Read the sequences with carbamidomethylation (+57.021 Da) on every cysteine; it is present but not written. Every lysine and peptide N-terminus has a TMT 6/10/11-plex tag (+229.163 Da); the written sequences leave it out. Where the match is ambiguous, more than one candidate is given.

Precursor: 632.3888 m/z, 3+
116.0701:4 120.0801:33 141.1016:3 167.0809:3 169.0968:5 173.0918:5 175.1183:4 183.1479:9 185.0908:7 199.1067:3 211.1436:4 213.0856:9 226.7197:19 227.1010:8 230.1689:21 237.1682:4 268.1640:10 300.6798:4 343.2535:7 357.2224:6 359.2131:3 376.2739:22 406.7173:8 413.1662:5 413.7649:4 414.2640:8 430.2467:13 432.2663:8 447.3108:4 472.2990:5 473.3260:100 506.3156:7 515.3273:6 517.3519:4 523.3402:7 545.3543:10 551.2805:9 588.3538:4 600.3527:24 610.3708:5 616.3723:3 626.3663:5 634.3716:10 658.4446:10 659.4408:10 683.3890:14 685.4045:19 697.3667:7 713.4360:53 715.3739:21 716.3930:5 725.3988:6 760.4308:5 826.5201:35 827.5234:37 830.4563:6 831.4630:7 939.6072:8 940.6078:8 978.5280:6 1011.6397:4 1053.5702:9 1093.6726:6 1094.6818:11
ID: IEQLILATVPDPK (prob. 99%)
Modified residues: only the fixed ones
Elemental formula: C82[13C]8H153N17[15N]2O24
Precursor mass error: -5.2 ppm
Precursor neutral mass: 1894.145 Da
Residues whose order the peaks leave open: A7-V9
Identified fragments: y1 at 376.2739; y2 at 473.3260; y2^2 at 237.1682; y3 at 588.3538; y4 at 685.4045; b1 at 343.2535; b2 at 472.2990; b3 at 600.3527; b4 at 713.4360; b5 at 826.5201; b6 at 939.6072; b8-18 at 1093.6726; int. AT at 173.0918; int. PD-28 at 185.0908; int. PD at 213.0856; whole tag at 230.1689; b5 iso1 at 827.5234; b6 iso1 at 940.6078

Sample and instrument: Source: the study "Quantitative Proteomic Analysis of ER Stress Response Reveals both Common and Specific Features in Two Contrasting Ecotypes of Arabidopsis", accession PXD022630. Sample species: Arabidopsis thaliana. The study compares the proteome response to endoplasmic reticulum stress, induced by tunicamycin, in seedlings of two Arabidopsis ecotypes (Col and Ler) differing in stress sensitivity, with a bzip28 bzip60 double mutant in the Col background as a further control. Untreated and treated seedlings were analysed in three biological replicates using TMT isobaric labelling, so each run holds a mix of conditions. Recorded for this sample: material: whole seedlings. Digested with trypsin. MS instrument: Q Exactive | fragmentation: HCD.